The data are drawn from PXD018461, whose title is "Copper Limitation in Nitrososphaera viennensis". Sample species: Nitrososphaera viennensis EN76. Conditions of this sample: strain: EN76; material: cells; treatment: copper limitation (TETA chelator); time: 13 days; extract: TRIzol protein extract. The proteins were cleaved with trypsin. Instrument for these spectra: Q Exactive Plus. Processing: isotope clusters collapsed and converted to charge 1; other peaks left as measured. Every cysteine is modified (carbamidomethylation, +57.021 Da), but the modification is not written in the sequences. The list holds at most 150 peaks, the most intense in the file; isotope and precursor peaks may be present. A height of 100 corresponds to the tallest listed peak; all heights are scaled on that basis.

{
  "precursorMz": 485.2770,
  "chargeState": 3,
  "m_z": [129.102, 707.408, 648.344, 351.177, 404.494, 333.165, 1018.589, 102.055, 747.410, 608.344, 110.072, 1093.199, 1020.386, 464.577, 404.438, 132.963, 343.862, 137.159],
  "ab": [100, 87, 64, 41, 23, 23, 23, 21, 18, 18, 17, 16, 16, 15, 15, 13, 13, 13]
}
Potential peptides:
1. NVHPTVVVEGFKK: 90%
Mods: none
Molecular formula: C67H108N18O18
Theoretical neutral mass: 1452.8089 Da
Precursor mass error: +0.2 ppm
Share of listed intensity explained: 73%
Backbone bonds with an ion: 4 of 12
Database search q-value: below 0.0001
Organism: Nitrososphaera viennensis
Observed mass: 1452.809 Da
Order taken from the database: N1-H3, P4-V6, E9-K13
Assignments:
  102.055 E immonium
  110.072 H immonium
  129.102 y1-H2O
  333.165 b3-H2O
  351.177 b3
  608.344 y5
  648.344 b6
  707.408 y6
  747.410 b7